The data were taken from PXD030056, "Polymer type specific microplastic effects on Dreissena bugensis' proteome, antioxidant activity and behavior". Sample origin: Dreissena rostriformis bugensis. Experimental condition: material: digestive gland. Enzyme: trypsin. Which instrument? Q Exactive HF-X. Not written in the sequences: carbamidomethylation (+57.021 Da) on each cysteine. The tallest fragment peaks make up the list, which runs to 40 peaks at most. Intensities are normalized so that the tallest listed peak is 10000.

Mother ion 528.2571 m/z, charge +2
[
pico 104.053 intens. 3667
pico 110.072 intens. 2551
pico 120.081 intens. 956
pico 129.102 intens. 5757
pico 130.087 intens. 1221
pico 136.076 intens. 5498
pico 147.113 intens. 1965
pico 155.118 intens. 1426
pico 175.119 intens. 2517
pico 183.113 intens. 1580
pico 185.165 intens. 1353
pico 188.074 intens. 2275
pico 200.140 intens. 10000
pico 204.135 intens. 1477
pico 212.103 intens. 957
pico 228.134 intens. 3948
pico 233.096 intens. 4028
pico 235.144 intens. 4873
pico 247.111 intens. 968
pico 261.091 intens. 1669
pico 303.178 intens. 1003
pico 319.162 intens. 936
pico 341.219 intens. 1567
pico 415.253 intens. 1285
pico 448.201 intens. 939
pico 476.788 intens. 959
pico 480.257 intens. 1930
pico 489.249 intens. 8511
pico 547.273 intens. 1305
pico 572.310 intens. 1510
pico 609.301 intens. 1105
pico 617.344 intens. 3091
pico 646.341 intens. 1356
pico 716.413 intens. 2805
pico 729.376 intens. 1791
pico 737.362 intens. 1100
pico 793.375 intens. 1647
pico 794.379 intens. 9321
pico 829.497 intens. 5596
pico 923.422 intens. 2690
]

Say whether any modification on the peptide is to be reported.
Yes - oxidation on M3.

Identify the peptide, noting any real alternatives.
* YVM[+15.9949]VVEDGK, probability 99%

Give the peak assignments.
147.113: y1, 204.135: y2, 319.162: y3, 448.201: y4, 547.273: y5, 646.341: y6, 793.375: y7, 737.362: b6, 129.102: y1-H2O, 130.087: y1-NH3, 729.376: y7-CH4SO, 235.144: a2, 104.053: Imm-M, 136.076: Imm-Y

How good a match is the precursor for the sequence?
A theoretical m/z of 528.2575 puts the error at -0.8 ppm.

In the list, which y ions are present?
y1, y2, y3, y4, y5, y6 and y7.